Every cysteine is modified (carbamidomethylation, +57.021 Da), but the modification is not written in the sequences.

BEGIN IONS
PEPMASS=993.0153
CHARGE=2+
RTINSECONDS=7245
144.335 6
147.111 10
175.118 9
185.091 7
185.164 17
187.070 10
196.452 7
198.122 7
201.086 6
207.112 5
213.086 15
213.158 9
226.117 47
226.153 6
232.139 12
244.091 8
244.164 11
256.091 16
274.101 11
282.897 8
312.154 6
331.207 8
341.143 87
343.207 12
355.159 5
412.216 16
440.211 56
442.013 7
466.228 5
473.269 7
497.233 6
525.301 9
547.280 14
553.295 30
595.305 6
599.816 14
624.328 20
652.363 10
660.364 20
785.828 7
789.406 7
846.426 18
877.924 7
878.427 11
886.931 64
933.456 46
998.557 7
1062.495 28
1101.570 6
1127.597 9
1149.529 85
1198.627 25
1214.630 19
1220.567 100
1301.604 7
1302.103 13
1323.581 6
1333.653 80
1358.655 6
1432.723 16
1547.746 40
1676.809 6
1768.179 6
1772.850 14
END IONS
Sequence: VLPQDVLASESGELSEVGR (confident)
Mods: none
Elemental formula: C84H141N23O32
Calculated monoisotopic mass: 1984.0113 Da
Precursor mass error: +2.4 ppm
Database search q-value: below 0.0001
Neutral mass: 1984.016 Da
Order taken from the database: V1-L2, P3-Q4, S15-E16
Assignments: y(1) = 175.118; a(2) = 185.164; int(GE) = 187.070; int(PQ-28) = 198.122; b(2) = 213.158; int(PQ) = 226.117; y(2) = 232.139; int(QD) = 244.091; int(ESG-18) = 256.091; int(ESG) = 274.101; y(3) = 331.207; int(PQD) = 341.143; int(PQDV) = 440.211; a(5) = 525.301; y(5) = 547.280; b(5) = 553.295; int(PQDVLA) = 624.328; b(6) = 652.363; y(6) = 660.364; y(7) = 789.406; y(8) = 846.426; y(17)-18^2+ = 877.924; y(17)-18^2+ isotope = 878.427; y(17)^2+ = 886.931; y(9) = 933.456; y(10) = 1062.495; y(11) = 1149.529; y(12) = 1220.567; y(13) = 1333.653; y(14) = 1432.723; y(15) = 1547.746; y(17) = 1772.850

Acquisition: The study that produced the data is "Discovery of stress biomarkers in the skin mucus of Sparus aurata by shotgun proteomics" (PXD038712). The sample analysed here came from Sparus aurata. Sample details: material: skin mucus; treatment: repeated net-handling. The proteins had been digested by trypsin. Acquisition was done on Q Exactive.